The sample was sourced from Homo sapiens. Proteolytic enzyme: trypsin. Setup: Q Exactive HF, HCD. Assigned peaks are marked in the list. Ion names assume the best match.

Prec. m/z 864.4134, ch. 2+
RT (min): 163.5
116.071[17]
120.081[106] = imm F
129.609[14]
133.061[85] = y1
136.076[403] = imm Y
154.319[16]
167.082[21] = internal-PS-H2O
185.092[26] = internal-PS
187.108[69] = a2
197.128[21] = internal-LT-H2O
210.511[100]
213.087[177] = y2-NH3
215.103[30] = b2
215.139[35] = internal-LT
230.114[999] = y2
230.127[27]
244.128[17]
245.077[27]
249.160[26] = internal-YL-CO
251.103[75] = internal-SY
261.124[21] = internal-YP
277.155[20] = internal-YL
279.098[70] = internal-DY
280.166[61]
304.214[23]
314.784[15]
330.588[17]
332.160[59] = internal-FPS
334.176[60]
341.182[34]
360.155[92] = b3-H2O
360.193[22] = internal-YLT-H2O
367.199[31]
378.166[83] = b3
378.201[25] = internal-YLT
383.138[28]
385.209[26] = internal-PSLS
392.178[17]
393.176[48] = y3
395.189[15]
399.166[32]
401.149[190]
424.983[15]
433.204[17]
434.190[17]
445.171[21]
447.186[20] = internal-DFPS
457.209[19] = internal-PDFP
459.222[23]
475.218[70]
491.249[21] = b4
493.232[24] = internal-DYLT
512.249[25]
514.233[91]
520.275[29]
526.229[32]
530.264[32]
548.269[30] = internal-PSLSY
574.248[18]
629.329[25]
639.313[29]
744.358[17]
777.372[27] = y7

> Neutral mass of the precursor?
1726.812 Da; that is (m/z − 1.00728) times 2.

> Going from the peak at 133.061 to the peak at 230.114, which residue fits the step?
They sit 97.053 apart, and that matches proline (P) (residue mass 97.053).

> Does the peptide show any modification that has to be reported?
No, none.

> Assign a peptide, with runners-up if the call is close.
VDYLTPDFPSLSYPN
Conf.: 99%

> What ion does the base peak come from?
For m/z 230.114, the assignment is y2: the last 2 residues (PN), charge 1+.